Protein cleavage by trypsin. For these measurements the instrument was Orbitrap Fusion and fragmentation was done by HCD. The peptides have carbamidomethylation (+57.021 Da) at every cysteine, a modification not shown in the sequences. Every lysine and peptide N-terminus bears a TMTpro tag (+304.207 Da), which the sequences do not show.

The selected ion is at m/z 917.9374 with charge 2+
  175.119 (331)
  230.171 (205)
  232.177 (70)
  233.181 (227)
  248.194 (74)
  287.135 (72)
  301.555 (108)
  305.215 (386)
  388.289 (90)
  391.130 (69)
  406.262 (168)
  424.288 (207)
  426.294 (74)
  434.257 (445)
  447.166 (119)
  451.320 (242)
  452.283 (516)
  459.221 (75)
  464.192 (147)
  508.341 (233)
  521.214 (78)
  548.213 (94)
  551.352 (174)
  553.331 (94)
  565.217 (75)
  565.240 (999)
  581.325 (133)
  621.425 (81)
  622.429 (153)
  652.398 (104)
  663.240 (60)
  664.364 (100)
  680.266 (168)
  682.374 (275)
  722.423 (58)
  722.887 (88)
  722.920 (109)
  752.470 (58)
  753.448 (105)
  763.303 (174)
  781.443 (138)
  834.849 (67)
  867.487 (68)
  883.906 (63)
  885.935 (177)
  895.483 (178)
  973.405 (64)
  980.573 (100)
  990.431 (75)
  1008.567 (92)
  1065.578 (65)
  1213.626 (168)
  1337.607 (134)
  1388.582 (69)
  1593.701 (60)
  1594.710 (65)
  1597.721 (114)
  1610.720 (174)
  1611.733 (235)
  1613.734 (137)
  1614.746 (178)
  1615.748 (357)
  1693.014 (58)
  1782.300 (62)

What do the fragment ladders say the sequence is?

A neutral mass of 1833.860 Da follows from the precursor at m/z 917.9374 with charge 2+.

y series, read from the C-terminus, beginning at water plus a proton (19.018):
y1 175.119: +156.101 = R
y3 464.192: +289.073 = a gap that may be C(+57.02) + E (this step gives no order)
y4 565.240: +101.048 = T
y5 680.266: +115.026 = D
Beyond the last y ion, up to the whole peptide (MH+): 1154.60 = residues not identified by this step

b series read N-terminus first; origin at a proton (1.007):
b1 434.257: +433.250 = E with the terminal +304.21
b2 581.325: +147.068 = F
b3 682.374: +101.049 = T
b4 781.443: +99.069 = V
b5 895.483: +114.040 = N
b6 1008.567: +113.084 = L/I

Between the cleavages of b 1008.567 and y 680.266, by the precursor mass: 147.04 = M(+15.99)

So far the sequence reads EFTVNLM[Oxidation]DT[289.073 Da]R, with masses in place of the unread parts. L = Leu or Ile.

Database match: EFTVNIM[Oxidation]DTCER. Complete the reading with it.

289.073 = C[Carbamidomethyl]E (calculated 289.073)
Its calculated mass is 1833.856 Da, and the precursor gives 1833.860.

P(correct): 99%
Peaks accounted for: [(175.119, "y1"), (287.135, "y2-NH3"), (305.215, "whole tag"), (391.130, "int TCE"), (406.262, "a1"), (434.257, "b1"), (447.166, "y3-NH3"), (464.192, "y3"), (548.213, "y4-NH3"), (553.331, "a2"), (565.240, "y4"), (581.325, "b2"), (663.240, "y5-NH3"), (664.364, "b3-H2O"), (680.266, "y5"), (682.374, "b3"), (753.448, "a4"), (763.303, "y6-CH4SO"), (781.443, "b4"), (867.487, "a5"), (885.935, "p-CH4SO++"), (895.483, "b5"), (980.573, "a6"), (990.431, "y8-CH4SO"), (1008.567, "b6"), (1337.607, "y11-CH4SO")]